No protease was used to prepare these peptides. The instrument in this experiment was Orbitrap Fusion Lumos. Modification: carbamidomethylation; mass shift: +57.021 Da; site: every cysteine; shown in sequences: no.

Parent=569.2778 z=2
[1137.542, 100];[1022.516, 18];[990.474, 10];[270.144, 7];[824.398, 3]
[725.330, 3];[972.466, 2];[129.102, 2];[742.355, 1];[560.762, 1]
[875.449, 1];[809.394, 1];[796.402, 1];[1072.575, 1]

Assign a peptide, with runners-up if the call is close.
DGRQERVMF
Estimated probability: 0.99

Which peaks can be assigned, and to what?
560.76: parent-NH3++; 725.33: b(6)-NH3; 742.36: b(6); 809.39: y(6); 824.40: b(7)-NH3; 972.47: b(8); 1022.52: y(8); 1137.54: parent

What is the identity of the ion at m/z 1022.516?
Identity of m/z 1022.516: y(8) - the last 8 residues (GRQERVMF), charge 1+.

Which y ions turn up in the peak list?
y6 and y8.

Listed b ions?
b6 and b8.

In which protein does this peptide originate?
Ribonucleoside-diphosphate reductase large subunit (RRM1, P23921, Homo sapiens), residues 7 to 15.